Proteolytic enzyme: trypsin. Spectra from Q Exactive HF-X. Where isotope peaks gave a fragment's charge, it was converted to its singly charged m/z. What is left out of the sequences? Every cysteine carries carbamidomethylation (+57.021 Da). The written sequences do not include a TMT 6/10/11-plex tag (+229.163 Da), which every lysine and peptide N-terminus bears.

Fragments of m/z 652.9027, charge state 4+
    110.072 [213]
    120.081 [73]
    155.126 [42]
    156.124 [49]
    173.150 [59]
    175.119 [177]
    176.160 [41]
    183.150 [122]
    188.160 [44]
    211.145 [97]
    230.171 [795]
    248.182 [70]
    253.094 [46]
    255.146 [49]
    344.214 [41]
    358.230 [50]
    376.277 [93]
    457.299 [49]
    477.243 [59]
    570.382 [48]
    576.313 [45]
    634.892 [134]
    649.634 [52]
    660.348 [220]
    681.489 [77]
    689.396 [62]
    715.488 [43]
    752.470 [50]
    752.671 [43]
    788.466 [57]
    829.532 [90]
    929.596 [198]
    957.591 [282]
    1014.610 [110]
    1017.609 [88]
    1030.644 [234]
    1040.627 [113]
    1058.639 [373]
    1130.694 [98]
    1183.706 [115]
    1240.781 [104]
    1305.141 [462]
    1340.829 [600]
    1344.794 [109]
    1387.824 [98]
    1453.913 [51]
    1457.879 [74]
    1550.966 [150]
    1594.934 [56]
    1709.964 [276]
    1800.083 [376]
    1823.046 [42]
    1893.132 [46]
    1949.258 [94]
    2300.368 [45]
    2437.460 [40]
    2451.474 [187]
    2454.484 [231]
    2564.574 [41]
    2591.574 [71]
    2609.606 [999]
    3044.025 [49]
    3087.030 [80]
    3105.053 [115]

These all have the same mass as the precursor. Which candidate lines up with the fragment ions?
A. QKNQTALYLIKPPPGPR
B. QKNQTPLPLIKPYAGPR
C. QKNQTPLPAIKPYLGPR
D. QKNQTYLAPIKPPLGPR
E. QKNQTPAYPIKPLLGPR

Option B.

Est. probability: 99%
Ions assigned: 175.119 is y1, 230.171 is cleaved tag, 255.146 is y2-NH3, 358.230 is b1, 634.892 is b7 2+, 660.348 is y6, 681.489 is internal PLIK, 715.488 is b2, 829.532 is b3, 929.596 is a4, 957.591 is b4, 1017.609 is y7, 1030.644 is a5, 1040.627 is b5-H2O, 1058.639 is b5, 1130.694 is y8, 1340.829 is y10, 1453.913 is y11, 1550.966 is y12, 1949.258 is b11